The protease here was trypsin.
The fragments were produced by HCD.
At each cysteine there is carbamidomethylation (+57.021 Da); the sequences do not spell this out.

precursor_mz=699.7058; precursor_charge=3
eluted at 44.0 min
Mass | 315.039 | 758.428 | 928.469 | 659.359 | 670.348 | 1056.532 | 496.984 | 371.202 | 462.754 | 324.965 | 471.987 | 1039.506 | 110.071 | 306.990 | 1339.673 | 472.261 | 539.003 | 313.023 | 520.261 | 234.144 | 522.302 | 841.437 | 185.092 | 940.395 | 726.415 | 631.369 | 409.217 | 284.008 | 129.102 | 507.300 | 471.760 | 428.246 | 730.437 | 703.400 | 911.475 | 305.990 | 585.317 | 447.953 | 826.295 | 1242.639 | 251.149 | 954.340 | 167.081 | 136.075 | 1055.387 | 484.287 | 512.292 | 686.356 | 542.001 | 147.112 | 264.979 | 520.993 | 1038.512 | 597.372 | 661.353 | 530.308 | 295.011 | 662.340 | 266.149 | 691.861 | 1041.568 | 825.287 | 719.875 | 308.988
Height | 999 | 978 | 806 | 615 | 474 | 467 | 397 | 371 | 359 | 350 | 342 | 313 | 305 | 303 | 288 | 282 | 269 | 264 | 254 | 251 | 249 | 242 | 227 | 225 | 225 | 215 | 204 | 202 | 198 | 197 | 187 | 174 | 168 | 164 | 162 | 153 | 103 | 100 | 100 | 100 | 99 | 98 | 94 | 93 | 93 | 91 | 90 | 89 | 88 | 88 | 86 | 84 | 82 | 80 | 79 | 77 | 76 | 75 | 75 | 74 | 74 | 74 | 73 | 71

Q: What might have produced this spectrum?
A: ASLHLHVPSVQSDELLHSK
Certainty: confident
Alternatives: none in contention

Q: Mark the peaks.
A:
Imm-H: 110.071
y1-H2O: 129.102
y1: 147.112
int. PS-H2O: 167.081
int. PS: 185.092
y2: 234.144
int. LH: 251.149
y3: 371.202
b4: 409.217
b8 2+: 428.246
b9-H2O 2+: 462.754
b9 2+: 471.760
y4: 484.287
b10-H2O 2+: 512.292
y9-NH3 2+: 520.261
b5: 522.302
b11 2+: 585.317
y5: 597.372
a6: 631.369
b6: 659.359
y12 2+: 670.348
b13 2+: 686.356
y13 2+: 719.875
y6: 726.415
a7: 730.437
b7: 758.428
y7: 841.437
y8: 928.469
y9-H2O: 1038.512
y9-NH3: 1039.506
b10: 1041.568
y9: 1056.532
y11: 1242.639
y12: 1339.673

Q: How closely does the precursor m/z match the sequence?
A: Computed m/z 699.7078, giving -2.8 ppm error.